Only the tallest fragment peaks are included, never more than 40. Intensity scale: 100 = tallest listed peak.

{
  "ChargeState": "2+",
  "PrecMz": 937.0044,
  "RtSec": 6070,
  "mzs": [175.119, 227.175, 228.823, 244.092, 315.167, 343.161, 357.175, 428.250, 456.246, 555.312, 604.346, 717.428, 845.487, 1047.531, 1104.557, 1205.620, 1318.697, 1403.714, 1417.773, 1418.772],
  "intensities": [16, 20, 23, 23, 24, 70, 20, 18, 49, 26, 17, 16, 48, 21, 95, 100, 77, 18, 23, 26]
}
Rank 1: AGDVIVLTGSDGAITTQVR
Match probability: 0.99
Modified residues: none | Molecular formula: C79H137N23O29 | Share of listed intensity explained: 92% | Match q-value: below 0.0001 | Taxon: Caenorhabditis elegans | Observed mass: 1871.994 Da | Order not shown by the fragments: A1-D3, S10-D11, G12-A13, T15-V18
Explained peaks:
175.119 → y1+
244.092 → b3+
315.167 → a4+
343.161 → b4+
357.175 → internal-DGAI
428.250 → a5+
456.246 → b5+
555.312 → b6+
604.346 → y5+
717.428 → y6+
845.487 → y8+
1047.531 → y10+
1104.557 → y11+
1205.620 → y12+
1318.697 → y13+
1417.773 → y14+
1418.772 → y14+ isotope

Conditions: organism=Caenorhabditis elegans. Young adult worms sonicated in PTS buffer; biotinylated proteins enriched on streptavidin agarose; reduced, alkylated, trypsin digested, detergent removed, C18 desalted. Recorded for this sample: material: whole animals, neuronal proteins labelled by TurboID; genotype: pan-neuronal pkc-1(A160E) gain of function; pan-neuronal TurboID; time: young adult; extract: streptavidin-enriched proteins, total peptides. The protein sample was treated with trypsin for digestion. Measured on Q Exactive HF (HCD).